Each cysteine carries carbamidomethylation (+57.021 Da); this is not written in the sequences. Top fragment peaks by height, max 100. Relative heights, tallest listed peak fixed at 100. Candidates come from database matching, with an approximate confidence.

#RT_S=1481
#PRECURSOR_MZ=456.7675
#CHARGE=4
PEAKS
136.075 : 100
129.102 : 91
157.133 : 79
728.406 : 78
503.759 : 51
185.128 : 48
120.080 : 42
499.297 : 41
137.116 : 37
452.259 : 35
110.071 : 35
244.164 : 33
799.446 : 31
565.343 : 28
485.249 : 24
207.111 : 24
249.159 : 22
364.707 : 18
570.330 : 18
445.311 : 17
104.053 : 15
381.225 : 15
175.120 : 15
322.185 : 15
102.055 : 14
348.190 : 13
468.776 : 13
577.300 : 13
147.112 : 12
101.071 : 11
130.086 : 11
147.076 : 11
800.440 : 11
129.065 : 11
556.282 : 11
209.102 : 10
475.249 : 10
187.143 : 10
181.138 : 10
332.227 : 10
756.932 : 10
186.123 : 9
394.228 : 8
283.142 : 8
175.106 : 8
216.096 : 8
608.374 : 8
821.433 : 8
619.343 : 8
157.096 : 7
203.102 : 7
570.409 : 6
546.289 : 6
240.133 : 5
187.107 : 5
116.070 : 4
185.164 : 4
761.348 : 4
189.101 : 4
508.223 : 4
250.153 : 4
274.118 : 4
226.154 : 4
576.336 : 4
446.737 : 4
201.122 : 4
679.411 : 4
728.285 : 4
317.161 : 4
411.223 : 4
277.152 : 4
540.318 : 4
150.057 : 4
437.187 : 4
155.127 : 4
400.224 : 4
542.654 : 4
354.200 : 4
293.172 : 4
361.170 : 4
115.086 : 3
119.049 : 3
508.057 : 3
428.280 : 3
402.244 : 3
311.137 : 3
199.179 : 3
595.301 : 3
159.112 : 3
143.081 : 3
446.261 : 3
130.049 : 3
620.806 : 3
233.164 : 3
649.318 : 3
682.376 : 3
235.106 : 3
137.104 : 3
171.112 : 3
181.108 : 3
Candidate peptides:
1) GVSRKLDRLAYIAHPK: 99%
Modified residues: none
Chemical formula: C82H138N26O21
Theoretical neutral mass: 1823.0530 Da
Error: -6.6 ppm
Explained intensity: 41%
Cleavages seen: 9 of 15
From protein: Large ribosomal subunit protein eL29 (RPL29, P47914)
Species: Homo sapiens
Precursor neutral mass: 1823.041 Da
Residues whose order the peaks leave open: G1-V2, S3-R4, K5-L9
Ion assignments:
H immonium	110.071
a_2	129.102
y_1-NH3	130.086
Y immonium	136.075
y_1	147.112
b_2	157.096
y_2-H2O	226.154
y_2	244.164
internal IAH	322.185
internal LAY	348.190
y_6 2+	364.707
y_3	381.225
b_4	400.224
y_4	452.259
internal YIAH	485.249
b_10-NH3 2+	540.318
y_5	565.343
y_6	728.406
y_7	799.446

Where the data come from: Species: Homo sapiens. Experimental condition: material: cell lysate; method: SILAC, Q Exactive; silac pair: MCF-10A vs MCF-7. Digestion: trypsin. Fragmentation type: HCD.